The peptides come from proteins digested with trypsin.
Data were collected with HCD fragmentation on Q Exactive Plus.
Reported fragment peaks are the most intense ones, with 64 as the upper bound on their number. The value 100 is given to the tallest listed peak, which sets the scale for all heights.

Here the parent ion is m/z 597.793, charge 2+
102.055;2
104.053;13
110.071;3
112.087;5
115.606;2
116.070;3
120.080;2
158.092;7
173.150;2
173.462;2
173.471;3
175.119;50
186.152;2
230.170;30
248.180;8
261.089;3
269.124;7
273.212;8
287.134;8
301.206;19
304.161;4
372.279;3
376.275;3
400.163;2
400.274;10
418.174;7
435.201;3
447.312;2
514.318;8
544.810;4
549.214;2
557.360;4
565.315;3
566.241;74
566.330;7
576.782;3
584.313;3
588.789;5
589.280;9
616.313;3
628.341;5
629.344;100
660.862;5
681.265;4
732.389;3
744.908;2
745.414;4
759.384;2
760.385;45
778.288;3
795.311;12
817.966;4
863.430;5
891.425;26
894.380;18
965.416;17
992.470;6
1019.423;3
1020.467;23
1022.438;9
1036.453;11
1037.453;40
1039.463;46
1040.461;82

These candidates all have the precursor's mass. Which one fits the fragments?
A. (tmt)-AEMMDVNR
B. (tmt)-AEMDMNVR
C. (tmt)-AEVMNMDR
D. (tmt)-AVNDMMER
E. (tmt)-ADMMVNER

Answer: D ((tmt)-AVNDMMER).

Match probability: 0.99
Fragment assignments:
629.344 b4+
566.241 y4+
175.119 y1+
760.385 b5+
230.170 cleaved tag
891.425 b6+
1020.467 b7+
301.206 b1+
894.380 y7+
104.053 imm M
795.311 y6+
400.274 b2+
589.280 p-NH3++
287.134 y2-NH3+
273.212 a1+
514.318 b3+
158.092 y1-NH3+
418.174 y3-NH3+
992.470 a7+
588.789 p-H2O++
863.430 a6+
112.087 imm R-NH3
304.161 y2+
681.265 y5+
372.279 a2+
732.389 a5+
778.288 y6-NH3+
261.089 internal ME
435.201 y3+
102.055 imm E
549.214 y4-NH3+